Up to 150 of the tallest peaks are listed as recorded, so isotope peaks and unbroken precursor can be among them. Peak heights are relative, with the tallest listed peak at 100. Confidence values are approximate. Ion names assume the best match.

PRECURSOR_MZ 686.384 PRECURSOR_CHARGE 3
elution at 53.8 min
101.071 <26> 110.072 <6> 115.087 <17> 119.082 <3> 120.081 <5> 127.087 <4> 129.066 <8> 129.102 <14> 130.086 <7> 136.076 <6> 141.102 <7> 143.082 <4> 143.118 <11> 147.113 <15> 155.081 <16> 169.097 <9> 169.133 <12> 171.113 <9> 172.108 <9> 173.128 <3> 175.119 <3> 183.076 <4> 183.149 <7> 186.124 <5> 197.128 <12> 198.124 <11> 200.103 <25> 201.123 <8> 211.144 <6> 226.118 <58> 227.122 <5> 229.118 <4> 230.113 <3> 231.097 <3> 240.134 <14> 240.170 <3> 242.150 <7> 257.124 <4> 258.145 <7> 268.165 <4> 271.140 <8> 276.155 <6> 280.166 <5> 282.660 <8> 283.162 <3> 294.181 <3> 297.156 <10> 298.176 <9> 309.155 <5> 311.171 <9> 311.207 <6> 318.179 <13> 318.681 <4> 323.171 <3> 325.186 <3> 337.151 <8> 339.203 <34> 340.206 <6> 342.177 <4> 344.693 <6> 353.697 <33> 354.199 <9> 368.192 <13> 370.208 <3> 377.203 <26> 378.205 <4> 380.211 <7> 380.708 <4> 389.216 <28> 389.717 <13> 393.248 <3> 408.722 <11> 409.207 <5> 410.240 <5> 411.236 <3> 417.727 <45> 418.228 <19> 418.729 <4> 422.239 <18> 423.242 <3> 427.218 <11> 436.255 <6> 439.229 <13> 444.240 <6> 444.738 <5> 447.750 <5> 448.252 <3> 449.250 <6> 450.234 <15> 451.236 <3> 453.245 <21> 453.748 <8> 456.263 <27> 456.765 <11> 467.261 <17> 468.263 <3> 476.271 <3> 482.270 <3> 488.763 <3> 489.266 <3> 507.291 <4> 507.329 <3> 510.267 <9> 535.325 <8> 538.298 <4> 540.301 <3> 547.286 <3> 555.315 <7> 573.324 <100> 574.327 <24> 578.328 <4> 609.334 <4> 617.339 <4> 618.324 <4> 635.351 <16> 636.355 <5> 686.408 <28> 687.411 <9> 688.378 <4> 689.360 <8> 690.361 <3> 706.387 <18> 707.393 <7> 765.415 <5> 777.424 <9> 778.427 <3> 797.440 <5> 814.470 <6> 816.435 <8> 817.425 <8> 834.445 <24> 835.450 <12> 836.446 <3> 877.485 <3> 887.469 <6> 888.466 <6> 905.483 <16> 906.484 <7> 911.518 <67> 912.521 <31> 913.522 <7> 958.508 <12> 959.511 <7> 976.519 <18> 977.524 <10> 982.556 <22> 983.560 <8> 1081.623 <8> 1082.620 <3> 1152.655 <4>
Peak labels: 147.113 (y1) | 276.155 (y2) | 377.203 (y3) | 476.271 (y4) | 573.324 (y5) | 814.470 (y7) | 911.518 (y8) | 456.263 (y8^2) | 982.556 (y9) | 1081.623 (y10) | 1152.655 (y11) | 200.103 (b2) | 257.124 (b3) | 467.261 (b5) | 635.351 (b7) | 706.387 (b8) | 777.424 (b9) | 834.445 (b10) | 905.483 (b11) | 976.519 (b12) | 129.102 (y1-H2O) | 130.086 (y1-NH3) | 258.145 (y2-H2O) | 555.315 (y5-H2O) | 797.440 (y7-NH3) | 447.750 (y8-NH3^2) | 183.076 (b2-NH3) | 337.151 (b4-NH3) | 449.250 (b5-H2O) | 450.234 (b5-NH3) | 547.286 (b6-NH3) | 617.339 (b7-H2O) | 618.324 (b7-NH3) | 688.378 (b8-H2O) | 689.360 (b8-NH3) | 816.435 (b10-H2O) | 817.425 (b10-NH3) | 887.469 (b11-H2O) | 958.508 (b12-H2O) | 101.071 (a1) | 172.108 (a2) | 877.485 (a11) | 115.087 (internal-AA-CO) | 127.087 (internal-GP-CO) | 129.066 (internal-AG) | 141.102 (internal-PA-CO) | 143.082 (internal-AA) | 143.118 (internal-AV-CO) | 155.081 (internal-GP) | 169.097 (internal-PA) | 169.133 (internal-PV-CO) | 171.113 (internal-AV) | 173.128 (internal-VT-CO) | 183.149 (internal-PL-CO) | 197.128 (internal-PV) | 198.124 (internal-PQ-CO) | 201.123 (internal-VT) | 211.144 (internal-PL) | 226.118 (internal-PQ) | 231.097 (internal-TE) | 240.134 (internal-PAA) | 242.150 (internal-QL) | 268.165 (internal-GPL) | 271.140 (internal-AAAG) | 280.166 (internal-PVT-H2O) | 297.156 (internal-APQ) | 298.176 (internal-PVT) | 311.171 (internal-PAAA) | 339.203 (internal-PQL) | 368.192 (internal-PAAAG) | 410.240 (internal-APQL) | 427.218 (internal-PVTE) | 436.255 (internal-PQLP) | 439.229 (internal-PAAAGA) | 535.325 (internal-PQLPV) | 227.122 (internal-PQ 13C) | 340.206 (internal-PQL 13C) | 378.205 (y3 13C) | 448.252 (y8-NH3^2 13C) | 451.236 (b5-NH3 13C) | 456.765 (y8^2 13C) | 468.263 (b5 13C) | 574.327 (y5 13C) | 636.355 (b7 13C) | 690.361 (b8-NH3 13C) | 707.393 (b8 13C) | 778.427 (b9 13C) | 835.450 (b10 13C) | 836.446 (b10 13C2) | 888.466 (b11-H2O 13C) | 906.484 (b11 13C) | 912.521 (y8 13C) | 913.522 (y8 13C2) | 959.511 (b12-H2O 13C) | 977.524 (b12 13C) | 983.560 (y9 13C) | 1082.620 (y10 13C)
Peptide call: QAGPLPAAAGAAVAPQLPVTEK (99%)
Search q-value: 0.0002
Protein match: NAD(P)H-quinone oxidoreductase subunit K (ndhK, Q31P08)
Species: Synechococcus elongatus

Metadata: organism=Synechococcus elongatus PCC 7942 = FACHB-805. Proteolysis was carried out with trypsin. Spectra from Q Exactive.